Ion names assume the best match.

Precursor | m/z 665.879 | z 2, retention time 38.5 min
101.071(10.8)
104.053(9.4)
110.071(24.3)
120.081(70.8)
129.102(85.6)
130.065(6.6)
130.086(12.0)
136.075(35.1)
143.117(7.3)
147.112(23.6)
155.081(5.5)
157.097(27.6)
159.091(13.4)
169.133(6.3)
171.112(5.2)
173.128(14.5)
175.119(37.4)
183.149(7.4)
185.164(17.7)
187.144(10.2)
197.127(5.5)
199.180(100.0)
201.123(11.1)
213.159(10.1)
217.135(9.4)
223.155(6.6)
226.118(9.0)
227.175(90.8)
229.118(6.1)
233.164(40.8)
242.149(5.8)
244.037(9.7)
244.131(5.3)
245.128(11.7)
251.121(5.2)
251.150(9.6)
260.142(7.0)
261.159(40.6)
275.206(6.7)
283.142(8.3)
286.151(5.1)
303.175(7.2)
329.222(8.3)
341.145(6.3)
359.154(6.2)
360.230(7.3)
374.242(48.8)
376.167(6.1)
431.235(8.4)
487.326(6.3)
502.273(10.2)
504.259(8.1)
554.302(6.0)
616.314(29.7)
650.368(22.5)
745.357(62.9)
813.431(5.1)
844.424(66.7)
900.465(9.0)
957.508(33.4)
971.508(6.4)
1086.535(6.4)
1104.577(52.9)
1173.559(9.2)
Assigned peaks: imm(Q) = 101.071 | imm(F) = 120.081 | y1 = 175.119 | int. LV-CO = 185.164 | a2 = 199.180 | int. VE-CO = 201.123 | int. LV = 213.159 | b2 = 227.175 | int. VE = 229.118 | int. IF-CO = 233.164 | int. IF = 261.159 | y2-NH3 = 286.151 | y2 = 303.175 | int. FLV = 360.230 | b3 = 374.242 | y3 = 431.235 | b4 = 487.326 | y4 = 502.273 | y5 = 616.314 | y6 = 745.357 | y7 = 844.424 | y8 = 957.508 | y9 = 1104.577
Sequence: IIFLVENAQQR
Confidence: 99%
Also possible: none
PTMs: none
Explained intensity: 61%
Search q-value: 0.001
From protein: PDZ domain-containing protein (PCOR1329_LOCUS81670, A0ABN9Y1E6)
Location: 140-150
Neutral mass: 1329.743 Da
Order not fixed by the main ion series: none

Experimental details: The sample material stems from Prorocentrum donghaiense. Conditions of this sample: material: cells (field phytoplankton); setting: coastal sea, dinoflagellate bloom area; extract: tryptic peptides, high-pH reversed-phase fraction. Protease for the digest: trypsin. Acquisition: HCD on Q Exactive HF.